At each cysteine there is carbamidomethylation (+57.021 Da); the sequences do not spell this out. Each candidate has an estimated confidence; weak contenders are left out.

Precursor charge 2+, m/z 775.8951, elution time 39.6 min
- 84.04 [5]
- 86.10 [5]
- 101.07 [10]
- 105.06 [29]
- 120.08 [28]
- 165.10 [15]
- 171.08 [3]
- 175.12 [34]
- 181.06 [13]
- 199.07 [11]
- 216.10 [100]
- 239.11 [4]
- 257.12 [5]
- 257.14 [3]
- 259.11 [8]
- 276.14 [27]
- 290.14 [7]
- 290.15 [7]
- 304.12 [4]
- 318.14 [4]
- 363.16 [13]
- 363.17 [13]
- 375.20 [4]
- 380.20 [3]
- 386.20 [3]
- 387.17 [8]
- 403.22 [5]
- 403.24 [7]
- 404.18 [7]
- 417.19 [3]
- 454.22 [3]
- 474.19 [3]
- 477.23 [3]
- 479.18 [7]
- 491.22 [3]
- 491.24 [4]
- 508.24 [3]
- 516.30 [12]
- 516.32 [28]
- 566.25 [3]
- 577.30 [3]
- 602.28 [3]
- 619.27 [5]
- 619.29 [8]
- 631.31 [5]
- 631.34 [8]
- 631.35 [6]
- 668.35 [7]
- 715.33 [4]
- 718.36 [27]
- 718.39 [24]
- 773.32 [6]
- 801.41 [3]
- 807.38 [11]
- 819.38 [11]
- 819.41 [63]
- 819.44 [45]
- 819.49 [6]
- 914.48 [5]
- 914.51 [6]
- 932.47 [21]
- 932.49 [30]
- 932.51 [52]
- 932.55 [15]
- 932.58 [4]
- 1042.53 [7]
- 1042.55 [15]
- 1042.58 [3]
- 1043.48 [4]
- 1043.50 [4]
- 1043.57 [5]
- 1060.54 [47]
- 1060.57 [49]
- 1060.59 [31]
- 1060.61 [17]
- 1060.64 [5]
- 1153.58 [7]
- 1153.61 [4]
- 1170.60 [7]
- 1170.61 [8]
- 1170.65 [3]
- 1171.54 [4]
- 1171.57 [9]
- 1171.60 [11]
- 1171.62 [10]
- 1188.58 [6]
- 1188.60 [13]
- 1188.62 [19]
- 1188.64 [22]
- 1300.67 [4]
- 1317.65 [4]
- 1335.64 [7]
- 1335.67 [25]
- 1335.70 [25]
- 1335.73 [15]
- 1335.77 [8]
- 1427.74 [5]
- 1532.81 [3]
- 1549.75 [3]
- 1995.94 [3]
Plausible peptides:
  SQFQQLTSDLLDR (prob. 99%)
Molecular formula: C66H107N19O24; Calculated monoisotopic mass: 1549.7736 Da; Mass error: +1.3 ppm; Share of listed intensity explained: 46%; Backbone bonds with an ion: 11 of 12; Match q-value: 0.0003; Protein match: Chaperone protein DnaK (dnaK, A0ABM9GXV1); Protein positions: 273-285; Species: Streptomyces globisporus; Order taken from the database: S1-Q2
Fragment ions: b2 at 216.10, y7 at 819.41, y8 at 932.51, y9 at 1060.57, y1 at 175.12, y4 at 516.32, Imm-F at 120.08, y6 at 718.36, y11 at 1335.70, y10 at 1188.62, y9-H2O at 1042.55, b3 at 363.17, b2-NH3 at 199.07, y10-NH3 at 1171.60, Imm-Q at 101.07, y5 at 631.34, b5 at 619.29, y10-H2O at 1170.61, y11(2+) at 668.35, y3 at 403.24, y2 at 290.14, y8-H2O at 914.51, internal QQ at 257.12, Imm-Q-NH3 at 84.04, Imm-L/I at 86.10, y11-H2O at 1317.65, b6-NH3 at 715.33, y7-H2O at 801.41, y3-NH3 at 386.20, internal LTSD at 417.19, b4 at 491.22, b4-NH3 at 474.19

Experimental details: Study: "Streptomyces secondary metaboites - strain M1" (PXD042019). Taxon: Streptomyces globisporus. The proteins were cleaved with trypsin. Instrument = TripleTOF 5600.